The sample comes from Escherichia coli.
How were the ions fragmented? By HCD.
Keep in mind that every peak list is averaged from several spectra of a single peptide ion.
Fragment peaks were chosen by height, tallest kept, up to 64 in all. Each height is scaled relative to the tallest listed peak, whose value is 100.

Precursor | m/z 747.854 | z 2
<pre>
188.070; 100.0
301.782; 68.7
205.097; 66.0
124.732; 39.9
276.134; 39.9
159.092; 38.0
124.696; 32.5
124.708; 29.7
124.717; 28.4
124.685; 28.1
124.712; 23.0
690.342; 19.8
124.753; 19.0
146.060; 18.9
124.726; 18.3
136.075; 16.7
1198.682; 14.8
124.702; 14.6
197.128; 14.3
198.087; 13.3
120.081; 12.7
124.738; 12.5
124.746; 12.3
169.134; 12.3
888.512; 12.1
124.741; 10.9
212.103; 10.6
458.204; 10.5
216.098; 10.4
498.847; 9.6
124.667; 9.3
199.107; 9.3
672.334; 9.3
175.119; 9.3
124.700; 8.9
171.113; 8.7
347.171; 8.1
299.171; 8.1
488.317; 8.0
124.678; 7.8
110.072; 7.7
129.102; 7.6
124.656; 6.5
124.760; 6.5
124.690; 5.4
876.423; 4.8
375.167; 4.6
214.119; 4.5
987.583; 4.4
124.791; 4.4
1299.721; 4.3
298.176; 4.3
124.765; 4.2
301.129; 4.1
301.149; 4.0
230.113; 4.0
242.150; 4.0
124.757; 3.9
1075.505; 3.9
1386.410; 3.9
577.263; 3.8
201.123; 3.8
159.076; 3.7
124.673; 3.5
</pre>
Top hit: TPGGYTIWNTGAAW - 99%
Elemental formula: C70H95N17O20
Monoisotopic mass: 1493.6939 Da
Protein: Colicin I receptor (cirA, P17315)
Protein's organism: Escherichia coli
Order not shown by the fragments: T1-P2, G3-T6, N9-G11
Peak labels: 205.097 [y1]; 276.134 [y2]; 347.171 [y3]; 199.107 [b2]; 577.263 [b6]; 690.342 [b7]; 876.423 [b8]; 458.204 [b5-18]; 672.334 [b7-18]; 171.113 [a2]; 212.103 [internal PGG]; 230.113 [internal TGA]; 301.149 [internal TGAA]; 375.167 [internal PGGY]; 136.075 [Imm-Y]; 159.092 [Imm-W]